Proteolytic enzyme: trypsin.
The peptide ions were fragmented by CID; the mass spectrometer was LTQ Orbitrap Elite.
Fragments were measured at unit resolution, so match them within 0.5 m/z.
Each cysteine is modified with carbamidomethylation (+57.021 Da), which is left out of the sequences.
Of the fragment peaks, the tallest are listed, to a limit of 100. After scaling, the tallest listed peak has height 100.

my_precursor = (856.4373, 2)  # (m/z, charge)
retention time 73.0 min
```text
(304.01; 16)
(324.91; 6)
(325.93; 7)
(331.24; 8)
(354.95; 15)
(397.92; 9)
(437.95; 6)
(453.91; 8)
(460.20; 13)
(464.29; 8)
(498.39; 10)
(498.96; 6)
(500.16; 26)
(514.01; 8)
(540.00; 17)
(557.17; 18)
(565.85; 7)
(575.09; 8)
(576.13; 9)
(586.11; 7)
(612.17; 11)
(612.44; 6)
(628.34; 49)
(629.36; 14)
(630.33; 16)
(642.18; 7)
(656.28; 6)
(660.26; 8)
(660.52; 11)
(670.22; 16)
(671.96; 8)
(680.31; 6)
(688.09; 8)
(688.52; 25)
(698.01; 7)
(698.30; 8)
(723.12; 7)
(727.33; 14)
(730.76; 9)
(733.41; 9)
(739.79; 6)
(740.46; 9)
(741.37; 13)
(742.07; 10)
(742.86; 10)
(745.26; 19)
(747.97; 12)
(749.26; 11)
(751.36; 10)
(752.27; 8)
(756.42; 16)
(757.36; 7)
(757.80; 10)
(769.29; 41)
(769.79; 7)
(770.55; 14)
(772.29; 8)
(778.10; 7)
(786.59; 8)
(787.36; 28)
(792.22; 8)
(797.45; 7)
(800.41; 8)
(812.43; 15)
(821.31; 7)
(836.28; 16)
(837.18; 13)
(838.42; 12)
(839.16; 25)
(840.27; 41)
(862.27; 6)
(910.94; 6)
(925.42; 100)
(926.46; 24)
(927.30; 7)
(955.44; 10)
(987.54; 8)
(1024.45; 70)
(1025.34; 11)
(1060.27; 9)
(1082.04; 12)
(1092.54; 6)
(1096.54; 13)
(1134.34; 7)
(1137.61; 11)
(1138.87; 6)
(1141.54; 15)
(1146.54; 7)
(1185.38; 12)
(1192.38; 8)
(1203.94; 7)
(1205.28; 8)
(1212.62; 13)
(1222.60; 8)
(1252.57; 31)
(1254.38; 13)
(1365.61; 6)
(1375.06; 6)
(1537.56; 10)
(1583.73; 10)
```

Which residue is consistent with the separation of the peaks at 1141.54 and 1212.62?
The difference is 71.08, which corresponds to alanine (A), residue mass 71.04.

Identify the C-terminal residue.
Residue: arginine (R).

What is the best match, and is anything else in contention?
SMGALDIVAPEGAPVER [very strong, 99%]

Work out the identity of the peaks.
304.01: y2; 460.20: b5; 500.16: y4; 557.17: b6-H2O; 575.09: b6; 628.34: y6; 629.36: y6 13C; 660.26: a7; 670.22: b7-H2O; 757.36: y7; 769.29: b8-H2O; 787.36: b8; 925.42: y9; 926.46: y9 13C; 955.44: b10; 1024.45: y10; 1025.34: y10 13C; 1137.61: y11; 1141.54: b12; 1212.62: b13; 1252.57: y12; 1365.61: y13; 1537.56: b16

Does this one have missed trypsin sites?
The peptide contains none.

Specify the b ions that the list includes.
b5, b6, b8, b10, b12, b13 and b16.